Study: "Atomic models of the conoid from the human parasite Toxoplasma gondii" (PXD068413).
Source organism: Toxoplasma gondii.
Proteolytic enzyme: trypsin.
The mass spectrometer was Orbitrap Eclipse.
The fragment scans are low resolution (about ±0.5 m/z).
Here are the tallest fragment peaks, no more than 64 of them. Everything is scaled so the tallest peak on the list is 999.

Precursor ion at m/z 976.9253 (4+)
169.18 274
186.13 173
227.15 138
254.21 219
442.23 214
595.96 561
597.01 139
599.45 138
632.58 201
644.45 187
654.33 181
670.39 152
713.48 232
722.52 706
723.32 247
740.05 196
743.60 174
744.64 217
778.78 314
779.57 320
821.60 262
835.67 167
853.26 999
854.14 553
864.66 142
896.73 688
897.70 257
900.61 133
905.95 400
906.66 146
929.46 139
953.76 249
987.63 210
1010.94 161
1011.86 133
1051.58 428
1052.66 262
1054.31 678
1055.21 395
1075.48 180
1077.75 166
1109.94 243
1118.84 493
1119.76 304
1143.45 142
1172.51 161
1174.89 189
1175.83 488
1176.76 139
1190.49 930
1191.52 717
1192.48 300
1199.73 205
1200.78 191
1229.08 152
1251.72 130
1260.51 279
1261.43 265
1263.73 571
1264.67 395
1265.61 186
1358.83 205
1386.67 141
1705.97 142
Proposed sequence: TC[Carbamidomethyl]GAHSDC[Carbamidomethyl]DADPVGLLESDLSPESQPDPFHAGM[Oxidation]TFK
Chance of being right: 90%
PTMs: carbamidomethylation on C2, carbamidomethylation on C8 and oxidation on M33 | Chemical formula: C164H246N44O61S3 | Calculated mass: 3903.6662 Da | Intensity explained: 55% | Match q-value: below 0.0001 | Taxon: Toxoplasma gondii | Precursor neutral mass: 3903.672 Da | Order taken from the database: T1-A10, D19-L20, P22-E23, S24-Q25, P26-D27, P28-H30, G32-K36
Marked peaks: 595.96 b11++, 599.45 y5+, 632.58 y11++, 644.45 b12++, 670.39 y6+, 722.52 b14++, 740.05 y13++, 778.78 b15++, 821.60 y22+++, 835.67 b16++, 853.26 y15++, 896.73 y16++, 905.95 y25+++, 1010.94 y18++, 1051.58 y9+, 1052.66 y9+ M+1, 1054.31 y19++, 1075.48 b10+, 1118.84 y20++, 1172.51 b11-H2O+, 1190.49 b11+, 1191.52 b11+ M+1, 1260.51 y23++, 1263.73 y11+, 1264.67 y11+ M+1, 1386.67 b13+